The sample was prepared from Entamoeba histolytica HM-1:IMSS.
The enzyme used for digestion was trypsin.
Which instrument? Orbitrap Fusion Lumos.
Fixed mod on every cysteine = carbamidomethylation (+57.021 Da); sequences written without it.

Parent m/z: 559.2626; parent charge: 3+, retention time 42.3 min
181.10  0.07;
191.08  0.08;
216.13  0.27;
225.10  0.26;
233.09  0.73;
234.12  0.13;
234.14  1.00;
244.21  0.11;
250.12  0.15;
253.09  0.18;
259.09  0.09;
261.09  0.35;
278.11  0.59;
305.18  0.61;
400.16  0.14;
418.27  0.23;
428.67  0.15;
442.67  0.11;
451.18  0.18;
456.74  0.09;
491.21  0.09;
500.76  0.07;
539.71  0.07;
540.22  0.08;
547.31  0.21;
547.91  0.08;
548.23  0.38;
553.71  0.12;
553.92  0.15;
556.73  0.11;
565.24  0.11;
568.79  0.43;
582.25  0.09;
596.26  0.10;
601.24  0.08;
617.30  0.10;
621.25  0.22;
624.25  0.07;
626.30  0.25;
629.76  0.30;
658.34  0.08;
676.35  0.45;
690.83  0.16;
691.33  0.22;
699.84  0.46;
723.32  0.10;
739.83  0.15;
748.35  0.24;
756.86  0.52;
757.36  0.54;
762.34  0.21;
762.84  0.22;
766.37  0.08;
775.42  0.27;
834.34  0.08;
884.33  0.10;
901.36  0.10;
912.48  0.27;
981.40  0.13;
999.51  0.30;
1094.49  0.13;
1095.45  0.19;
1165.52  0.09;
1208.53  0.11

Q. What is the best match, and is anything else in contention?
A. YNFDHSHVEEIASK (99%)

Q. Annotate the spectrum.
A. {"216.13": "y2-H2O+", "225.10": "internal-HS", "234.14": "y2+", "250.12": "a2+", "253.09": "internal-DH", "259.09": "internal-EE", "261.09": "b2-NH3+", "278.11": "b2+", "305.18": "y3+", "400.16": "internal-FDH", "418.27": "y4+", "442.67": "b7-NH3++", "451.18": "b7++", "456.74": "y8++", "540.22": "b4+", "547.31": "y5+", "556.73": "b9-NH3++", "565.24": "b9++", "568.79": "y10++", "617.30": "y11-H2O++", "621.25": "b10-NH3++", "626.30": "y11++", "629.76": "b10++", "658.34": "y6-H2O+", "676.35": "y6+", "690.83": "y12-H2O++", "691.33": "y12-H2O++ isotope", "699.84": "y12++", "748.35": "y13-NH3++", "756.86": "y13++", "757.36": "y13++ isotope", "775.42": "y7+", "884.33": "b7-NH3+", "901.36": "b7+", "912.48": "y8+", "999.51": "y9+"}

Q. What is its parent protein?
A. Alcohol dehydrogenase, putative (EHI_125950, C4LVY0), residues 345 to 358.